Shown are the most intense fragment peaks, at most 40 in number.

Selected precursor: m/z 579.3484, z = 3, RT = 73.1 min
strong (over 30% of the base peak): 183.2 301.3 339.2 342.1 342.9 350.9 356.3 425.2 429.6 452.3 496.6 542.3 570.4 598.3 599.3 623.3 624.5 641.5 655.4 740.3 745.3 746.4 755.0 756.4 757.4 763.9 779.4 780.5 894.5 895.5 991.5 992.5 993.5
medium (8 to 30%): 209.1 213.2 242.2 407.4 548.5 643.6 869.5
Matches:
1) PIQIINSTIDVLKPGK (prob. 0.99)
Modified residues: none | Share of listed intensity explained: 33% | Cleavages seen: 8 of 15 | Source protein: Vacuolar protein sorting-associated protein 26C (Vps26c, O35075) | Organism: Mus musculus
Peak annotations: y3 at 301.3; y5 at 542.3; y6 at 641.5; y7 at 756.4; y8 at 869.5; y14 2+ at 763.9; b3 at 339.2; b4 at 452.3; b10 2+ at 548.5; b11 2+ at 598.3; a2 at 183.2; y7 13C at 757.4

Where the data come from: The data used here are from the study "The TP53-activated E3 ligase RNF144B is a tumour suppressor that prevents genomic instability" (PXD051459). Source species: Mus musculus. The sample: material: oncogene-expressing (E1A, HRas G12V) mouse embryonic fibroblasts; genotype: Rnf144b knockdown (shRNA); medium: DMEM with 10% FBS. The proteins had been digested by trypsin. Data were collected with HCD fragmentation on Orbitrap Eclipse. MS2 resolution: low (0.5 m/z tolerance).